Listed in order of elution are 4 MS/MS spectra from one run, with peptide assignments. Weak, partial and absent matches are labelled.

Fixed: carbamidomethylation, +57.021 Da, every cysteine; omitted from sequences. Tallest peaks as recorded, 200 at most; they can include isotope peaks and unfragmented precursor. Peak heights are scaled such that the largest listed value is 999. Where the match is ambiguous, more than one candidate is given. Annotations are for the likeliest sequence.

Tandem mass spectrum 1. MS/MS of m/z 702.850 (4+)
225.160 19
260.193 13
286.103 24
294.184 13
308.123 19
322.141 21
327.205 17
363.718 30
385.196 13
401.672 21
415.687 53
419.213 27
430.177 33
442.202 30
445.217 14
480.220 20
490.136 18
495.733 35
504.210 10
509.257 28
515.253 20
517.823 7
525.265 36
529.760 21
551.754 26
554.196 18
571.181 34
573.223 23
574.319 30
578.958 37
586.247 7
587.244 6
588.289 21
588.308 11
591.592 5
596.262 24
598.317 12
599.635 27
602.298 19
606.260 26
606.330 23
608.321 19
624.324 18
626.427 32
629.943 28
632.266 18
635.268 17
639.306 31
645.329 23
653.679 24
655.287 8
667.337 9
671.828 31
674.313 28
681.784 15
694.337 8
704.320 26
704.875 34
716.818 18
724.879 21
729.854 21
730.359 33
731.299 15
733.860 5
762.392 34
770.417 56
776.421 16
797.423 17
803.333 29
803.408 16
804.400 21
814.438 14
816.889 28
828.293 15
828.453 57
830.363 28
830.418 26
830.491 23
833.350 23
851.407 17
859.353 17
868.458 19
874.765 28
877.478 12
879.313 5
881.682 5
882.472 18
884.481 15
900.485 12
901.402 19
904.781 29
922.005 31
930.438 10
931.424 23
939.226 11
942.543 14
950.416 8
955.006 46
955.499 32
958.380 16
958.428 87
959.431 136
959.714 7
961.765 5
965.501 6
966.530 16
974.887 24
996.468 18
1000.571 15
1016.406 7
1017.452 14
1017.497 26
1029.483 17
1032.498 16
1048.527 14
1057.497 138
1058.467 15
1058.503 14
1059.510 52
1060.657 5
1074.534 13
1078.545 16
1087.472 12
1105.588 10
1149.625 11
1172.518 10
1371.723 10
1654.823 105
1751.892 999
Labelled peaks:
294.184 y2
415.687 b8++
442.202 b9-H2O++
515.253 b5
574.319 y10++
770.417 y14++
830.363 b8
874.765 y25+++
901.402 b9
958.428 b10
1000.571 y9
1057.497 b11
1058.503 b11 isotope
1074.534 y21-NH3++
1371.723 y12
1654.823 y15
1751.892 y16
Plausible peptides: {"VSGDREDAAGVPDAPSHFQHTAGLVFK": "90%"}
Molecular formula: C123H186N36O40
Calculated mass: 2807.3627 Da
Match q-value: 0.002
Protein's organism: Flavobacterium johnsoniae
Observed mass: 2807.371 Da

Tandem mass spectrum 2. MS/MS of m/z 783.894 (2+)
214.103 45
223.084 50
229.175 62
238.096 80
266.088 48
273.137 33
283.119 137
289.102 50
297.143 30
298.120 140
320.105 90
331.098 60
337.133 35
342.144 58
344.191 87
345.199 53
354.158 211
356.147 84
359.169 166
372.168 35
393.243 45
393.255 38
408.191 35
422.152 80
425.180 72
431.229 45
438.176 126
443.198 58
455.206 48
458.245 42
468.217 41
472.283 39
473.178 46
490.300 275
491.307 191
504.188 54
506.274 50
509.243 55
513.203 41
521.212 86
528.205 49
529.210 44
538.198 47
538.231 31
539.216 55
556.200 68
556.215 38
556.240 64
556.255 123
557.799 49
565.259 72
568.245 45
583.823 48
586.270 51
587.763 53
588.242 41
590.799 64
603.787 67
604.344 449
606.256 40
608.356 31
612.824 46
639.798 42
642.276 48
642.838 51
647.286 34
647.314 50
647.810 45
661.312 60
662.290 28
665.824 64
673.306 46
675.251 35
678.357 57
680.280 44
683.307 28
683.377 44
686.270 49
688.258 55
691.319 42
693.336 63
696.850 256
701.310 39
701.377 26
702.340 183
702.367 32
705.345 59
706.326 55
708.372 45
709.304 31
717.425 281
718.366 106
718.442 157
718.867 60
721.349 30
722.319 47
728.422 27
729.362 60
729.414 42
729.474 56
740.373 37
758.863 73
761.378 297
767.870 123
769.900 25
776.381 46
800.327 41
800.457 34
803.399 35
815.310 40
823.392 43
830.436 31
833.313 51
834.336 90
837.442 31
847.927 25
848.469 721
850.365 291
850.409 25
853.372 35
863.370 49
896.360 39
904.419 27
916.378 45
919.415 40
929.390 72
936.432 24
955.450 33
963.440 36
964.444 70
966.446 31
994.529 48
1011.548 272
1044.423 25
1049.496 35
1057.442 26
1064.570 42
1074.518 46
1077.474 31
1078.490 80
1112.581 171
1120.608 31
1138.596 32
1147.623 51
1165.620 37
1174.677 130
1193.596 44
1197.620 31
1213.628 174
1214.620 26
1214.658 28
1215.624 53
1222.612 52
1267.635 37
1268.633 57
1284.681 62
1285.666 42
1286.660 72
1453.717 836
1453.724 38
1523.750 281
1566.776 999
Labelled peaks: no ion series assigned
Plausible peptides: unassigned
Observed mass: 1565.773 Da

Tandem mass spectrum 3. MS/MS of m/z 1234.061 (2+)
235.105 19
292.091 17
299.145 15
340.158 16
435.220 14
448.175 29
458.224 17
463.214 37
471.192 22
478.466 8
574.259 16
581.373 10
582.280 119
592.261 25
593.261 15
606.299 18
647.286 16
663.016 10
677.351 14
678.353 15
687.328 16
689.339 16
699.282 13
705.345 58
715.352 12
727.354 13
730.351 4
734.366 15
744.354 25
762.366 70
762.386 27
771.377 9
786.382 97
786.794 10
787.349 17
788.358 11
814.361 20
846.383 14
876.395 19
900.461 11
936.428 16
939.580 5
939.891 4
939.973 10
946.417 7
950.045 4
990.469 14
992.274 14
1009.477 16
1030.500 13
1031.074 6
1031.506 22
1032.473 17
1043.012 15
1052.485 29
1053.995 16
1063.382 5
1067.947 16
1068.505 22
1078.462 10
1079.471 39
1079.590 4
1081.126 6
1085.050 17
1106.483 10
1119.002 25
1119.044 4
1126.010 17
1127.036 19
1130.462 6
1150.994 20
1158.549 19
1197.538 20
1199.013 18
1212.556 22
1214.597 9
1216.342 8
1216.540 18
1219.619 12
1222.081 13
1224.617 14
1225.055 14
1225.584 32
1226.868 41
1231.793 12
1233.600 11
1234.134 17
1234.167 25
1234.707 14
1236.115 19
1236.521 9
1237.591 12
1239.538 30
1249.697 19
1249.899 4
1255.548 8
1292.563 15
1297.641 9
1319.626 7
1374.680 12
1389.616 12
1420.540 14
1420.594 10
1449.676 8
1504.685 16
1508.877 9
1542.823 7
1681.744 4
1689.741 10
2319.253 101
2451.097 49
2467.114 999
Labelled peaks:
435.220 a4
463.214 b4
574.259 b5-H2O
582.280 y5
592.261 b5
593.261 b5 isotope
677.351 a6
687.328 b6-H2O
705.345 b6
734.366 a7
744.354 b7-H2O
762.366 b7
786.382 y7
787.349 y14-H2O++
876.395 b8
946.417 b9-NH3
1030.500 y9
1052.485 y19++
1078.462 b10
1126.010 y20++
1225.055 parent-H2O++
1420.594 b13-NH3
1504.685 y13
1681.744 b15
2467.114 parent
Plausible peptides: {"TDFVELGNSN[Deamidated]PDFMLGFSNSFK": "80%"}
Observed mass: 2466.107 Da

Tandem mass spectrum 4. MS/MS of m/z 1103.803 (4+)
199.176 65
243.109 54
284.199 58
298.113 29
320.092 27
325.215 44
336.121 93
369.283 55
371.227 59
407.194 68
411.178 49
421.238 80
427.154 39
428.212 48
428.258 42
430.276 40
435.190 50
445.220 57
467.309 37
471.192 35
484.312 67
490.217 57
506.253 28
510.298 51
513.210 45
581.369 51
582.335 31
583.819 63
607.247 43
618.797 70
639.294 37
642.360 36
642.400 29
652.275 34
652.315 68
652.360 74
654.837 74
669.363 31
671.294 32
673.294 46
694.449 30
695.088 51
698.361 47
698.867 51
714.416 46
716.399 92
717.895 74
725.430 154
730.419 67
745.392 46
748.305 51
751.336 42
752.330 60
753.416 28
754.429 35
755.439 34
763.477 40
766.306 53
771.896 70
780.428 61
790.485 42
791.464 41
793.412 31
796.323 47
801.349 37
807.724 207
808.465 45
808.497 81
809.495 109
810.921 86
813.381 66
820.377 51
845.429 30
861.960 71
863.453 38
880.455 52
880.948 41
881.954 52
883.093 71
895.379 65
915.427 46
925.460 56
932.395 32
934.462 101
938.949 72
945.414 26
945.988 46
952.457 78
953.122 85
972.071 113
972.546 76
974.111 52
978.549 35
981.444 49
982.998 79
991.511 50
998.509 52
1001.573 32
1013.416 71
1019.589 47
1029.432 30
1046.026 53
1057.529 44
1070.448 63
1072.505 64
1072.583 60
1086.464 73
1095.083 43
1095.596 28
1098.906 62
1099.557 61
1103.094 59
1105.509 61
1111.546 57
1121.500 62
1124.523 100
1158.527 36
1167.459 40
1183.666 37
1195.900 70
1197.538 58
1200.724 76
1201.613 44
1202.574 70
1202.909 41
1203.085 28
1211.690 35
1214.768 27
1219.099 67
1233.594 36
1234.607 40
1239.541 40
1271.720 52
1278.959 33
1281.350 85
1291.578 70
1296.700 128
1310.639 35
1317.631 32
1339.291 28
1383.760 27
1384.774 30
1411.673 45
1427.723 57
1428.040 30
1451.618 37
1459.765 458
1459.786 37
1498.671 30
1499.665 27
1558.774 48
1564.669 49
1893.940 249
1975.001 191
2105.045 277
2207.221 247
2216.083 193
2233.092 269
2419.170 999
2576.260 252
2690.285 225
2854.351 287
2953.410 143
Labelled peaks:
284.199 internal-ILG
336.121 internal-YDG
371.227 internal-ILGS
407.194 internal-AATY
435.190 internal-VYDG
484.312 b5
581.369 b6
652.275 internal-PNYNY
694.449 b7
725.430 y7
745.392 y14++
790.485 b8-H2O
791.464 b8-NH3
808.497 b8
809.495 b8 isotope
845.429 y16++
1001.573 b10-H2O
1019.589 b10
1296.700 b12
1459.765 b13
1893.940 b17
1975.001 b18-H2O
2105.045 y20
2216.083 y21-NH3
2233.092 y21
2419.170 y22
2690.285 y25
Plausible peptides: {"LILGSPLNPNYNYVYDGVWQESQAAEAATYNMLPGQAKPK at M+1": "90%"}
Molecular formula: C200H300N50O61S
Calculated mass: 4410.1631 Da
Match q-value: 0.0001
Protein's organism: Flavobacterium johnsoniae
Observed mass: 4411.183 Da (M+1 peak)

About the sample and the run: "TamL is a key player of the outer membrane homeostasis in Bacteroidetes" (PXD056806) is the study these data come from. Organism of origin: Flavobacterium johnsoniae. Proteins were subjected to digestion with trypsin. Instrument: timsTOF Pro.